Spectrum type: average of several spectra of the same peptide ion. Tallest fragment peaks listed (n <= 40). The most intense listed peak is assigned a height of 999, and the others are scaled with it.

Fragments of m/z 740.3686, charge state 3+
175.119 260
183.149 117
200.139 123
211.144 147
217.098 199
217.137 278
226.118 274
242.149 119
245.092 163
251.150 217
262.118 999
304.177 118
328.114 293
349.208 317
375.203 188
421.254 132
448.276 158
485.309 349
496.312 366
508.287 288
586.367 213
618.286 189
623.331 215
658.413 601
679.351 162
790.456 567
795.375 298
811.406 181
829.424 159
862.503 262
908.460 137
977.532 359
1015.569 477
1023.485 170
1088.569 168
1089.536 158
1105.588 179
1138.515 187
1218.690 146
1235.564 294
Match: HLAVSSFSMEN[+0.9840]PQGFGLLQR
Confidence: probable
Modifications: deamidation on N11
Calculated monoisotopic mass: 2218.0841 Da
From protein: Glucans biosynthesis protein G (mdoG, P33136)
Location: 296-315
Residues whose order the peaks leave open: H1-L2, A3-V4, S6-S8, M9-N11, P12-Q13, G14-F15, G16-Q19
Assignments: 175.12 (y1), 251.15 (b2), 262.12 (int GFG), 304.18 (b3-H2O), 375.20 (int GFGL), 421.25 (b4), 508.29 (b5), 586.37 (y5), 790.46 (y7), 811.41 (b8-H2O), 829.42 (b8), 1015.57 (y9)

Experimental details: Sample source (organism): Escherichia coli. The fragments were produced by HCD.